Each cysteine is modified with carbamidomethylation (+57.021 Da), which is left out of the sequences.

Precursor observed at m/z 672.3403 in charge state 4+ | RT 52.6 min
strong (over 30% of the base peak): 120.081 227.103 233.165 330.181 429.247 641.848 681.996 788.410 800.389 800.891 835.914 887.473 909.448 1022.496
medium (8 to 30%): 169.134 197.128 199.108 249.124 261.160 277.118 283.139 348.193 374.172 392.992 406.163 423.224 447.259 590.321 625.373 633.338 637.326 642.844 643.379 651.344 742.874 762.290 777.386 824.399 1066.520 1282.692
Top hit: FISVPVPEFADSDPANIVHDFNKK
Reliability: 90%
Mass error: -4.4 ppm
Intensity explained: 87%
Bond coverage: 12 of 23
Species: Homo sapiens
Measured neutral mass: 2685.332 Da
Interpreted peaks:
651.344: y5
788.410: y6
887.473: y7
1282.692: y11
641.848: y11 2+
742.874: y13 2+
800.389: y14 2+
835.914: y15 2+
909.448: y16 2+
1022.496: y18 2+
681.996: y18 3+
261.160: b2
348.193: b3
447.259: b4
643.379: b6
633.338: y5-H2O
330.181: b3-H2O
429.247: b4-H2O
625.373: b6-H2O
233.165: a2
169.134: internal-VP-CO
197.128: internal-VP
199.108: internal-PE-CO
227.103: internal-PE
249.124: internal-EF-CO
277.118: internal-EF
283.139: internal-PAN
374.172: internal-PEF
423.224: internal-PVPE
120.081: F immonium
800.891: y14 2+ isotope

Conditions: Biological source: Homo sapiens. Fragmented using HCD.